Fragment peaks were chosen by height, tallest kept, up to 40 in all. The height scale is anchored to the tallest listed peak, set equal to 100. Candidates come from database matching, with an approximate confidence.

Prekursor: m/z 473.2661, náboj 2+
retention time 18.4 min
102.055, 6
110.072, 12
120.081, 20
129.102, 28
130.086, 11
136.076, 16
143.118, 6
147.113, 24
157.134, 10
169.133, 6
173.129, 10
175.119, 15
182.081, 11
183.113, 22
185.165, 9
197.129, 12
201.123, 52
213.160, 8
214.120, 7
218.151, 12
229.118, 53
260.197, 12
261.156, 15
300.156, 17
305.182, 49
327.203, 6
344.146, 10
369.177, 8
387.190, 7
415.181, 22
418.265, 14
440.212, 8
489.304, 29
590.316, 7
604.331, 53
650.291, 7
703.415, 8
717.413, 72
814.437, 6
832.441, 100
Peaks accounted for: 129.10 y1-H2O+ | 130.09 y1-NH3+ | 147.11 y1+ | 201.12 a2+ | 218.15 y2+ | 229.12 b2+ | 300.16 int(IDA) | 305.18 y3+ | 344.15 int(DID) | 387.19 int(DAIS) | 415.18 int(DIDA) | 418.27 y4+ | 489.30 y5+ | 604.33 y6+ | 717.41 y7+ | 814.44 y8-H2O+ | 832.44 y8+
Peptide call: IDIDAISAK
Confidence: 99%
Other candidates: -
Backbone bonds with an ion: 8 of 8
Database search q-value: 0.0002

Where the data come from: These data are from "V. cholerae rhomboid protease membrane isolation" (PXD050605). Organism of origin: Vibrio cholerae O1 biovar El Tor str. N16961. Sample details: strain: N16961; material: membrane fraction; fraction: gel band 10. Peptides were produced with trypsin as the protease. Instrument for these spectra: Orbitrap Fusion Lumos.